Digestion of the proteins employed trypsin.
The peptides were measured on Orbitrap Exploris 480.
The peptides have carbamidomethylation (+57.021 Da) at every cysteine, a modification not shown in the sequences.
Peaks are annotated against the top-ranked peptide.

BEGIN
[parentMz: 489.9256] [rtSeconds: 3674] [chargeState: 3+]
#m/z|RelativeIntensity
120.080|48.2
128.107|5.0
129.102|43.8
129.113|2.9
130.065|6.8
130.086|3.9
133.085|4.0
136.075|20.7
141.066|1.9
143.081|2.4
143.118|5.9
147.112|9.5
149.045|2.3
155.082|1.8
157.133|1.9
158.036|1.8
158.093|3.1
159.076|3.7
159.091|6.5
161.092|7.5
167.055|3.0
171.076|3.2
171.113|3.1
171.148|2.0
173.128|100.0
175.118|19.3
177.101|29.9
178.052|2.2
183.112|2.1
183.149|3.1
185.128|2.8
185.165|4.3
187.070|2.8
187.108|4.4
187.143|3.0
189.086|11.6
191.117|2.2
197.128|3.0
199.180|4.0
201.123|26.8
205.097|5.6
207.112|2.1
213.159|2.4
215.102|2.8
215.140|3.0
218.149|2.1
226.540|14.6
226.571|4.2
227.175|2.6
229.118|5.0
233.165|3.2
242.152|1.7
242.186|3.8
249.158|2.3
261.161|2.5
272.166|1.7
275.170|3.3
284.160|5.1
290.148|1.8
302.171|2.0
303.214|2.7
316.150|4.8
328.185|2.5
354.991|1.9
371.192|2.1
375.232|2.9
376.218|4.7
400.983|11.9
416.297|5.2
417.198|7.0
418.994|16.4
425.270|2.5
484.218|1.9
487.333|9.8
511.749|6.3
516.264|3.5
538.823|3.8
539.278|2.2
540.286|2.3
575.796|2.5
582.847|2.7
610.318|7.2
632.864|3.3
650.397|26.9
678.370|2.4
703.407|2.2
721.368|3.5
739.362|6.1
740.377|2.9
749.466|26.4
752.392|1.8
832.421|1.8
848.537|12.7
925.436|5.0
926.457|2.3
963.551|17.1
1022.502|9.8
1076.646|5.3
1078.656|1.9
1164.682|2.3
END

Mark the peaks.
147.112 y1 | 218.149 y2 | 275.170 y3 | 376.218 y4 | 539.278 y5 | 610.318 y6 | 739.362 y7 | 925.436 y8 | 511.749 y9++ | 575.796 y10++ | 205.097 b2 | 272.166 b5++ | 129.102 y1-H2O | 130.086 y1-NH3 | 201.123 y2-NH3 | 177.101 a2 | 484.218 internal-PWEA | 120.080 imm. F | 136.075 imm. Y | 159.091 imm. W

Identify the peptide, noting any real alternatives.
GFLKPWEAYTGAK
ID confidence: 0.99

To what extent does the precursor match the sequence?
m/z calculated: 489.9259. Resulting error: -0.6 ppm.

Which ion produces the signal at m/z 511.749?
m/z 511.749 is y9++: the last 9 residues (PWEAYTGAK), charge 2+.

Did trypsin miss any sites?
Missed cleavages: none.

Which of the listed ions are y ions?
y1, y2, y3, y4, y5, y6, y7, y8, y9 and y10.